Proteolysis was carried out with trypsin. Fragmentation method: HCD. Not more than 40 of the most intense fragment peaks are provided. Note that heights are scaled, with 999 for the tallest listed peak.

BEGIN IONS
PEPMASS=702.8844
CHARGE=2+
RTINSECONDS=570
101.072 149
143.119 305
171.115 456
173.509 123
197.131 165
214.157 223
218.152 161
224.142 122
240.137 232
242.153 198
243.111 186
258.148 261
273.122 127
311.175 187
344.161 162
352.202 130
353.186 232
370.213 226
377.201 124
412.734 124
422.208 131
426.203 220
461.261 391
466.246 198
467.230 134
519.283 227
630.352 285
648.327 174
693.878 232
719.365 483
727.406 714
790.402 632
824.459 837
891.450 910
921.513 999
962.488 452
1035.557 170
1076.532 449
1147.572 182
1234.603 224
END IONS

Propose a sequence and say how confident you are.
QLQNPPPPPSTTK [confident]

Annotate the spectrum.
101.072 = a1+ | 214.157 = a2+ | 224.142 = b2-H2O+ | 242.153 = b2+ | 243.111 = internal-QN | 352.202 = b3-H2O+ | 353.186 = b3-NH3+ | 370.213 = b3+ | 412.734 = y8++ | 461.261 = y9++ | 466.246 = b4-H2O+ | 467.230 = b4-NH3+ | 630.352 = y6+ | 693.878 = precursor-H2O++ | 727.406 = y7+ | 824.459 = y8+ | 921.513 = y9+ | 1035.557 = y10+

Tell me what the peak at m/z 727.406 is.
The peak at m/z 727.406 belongs to y7+, i.e. the last 7 residues (PPPSTTK), charge 1+.

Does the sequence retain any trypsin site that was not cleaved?
None present.

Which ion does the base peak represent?
The ion at m/z 921.513 is y9+, corresponding to the last 9 residues (PPPPPSTTK), charge 1+.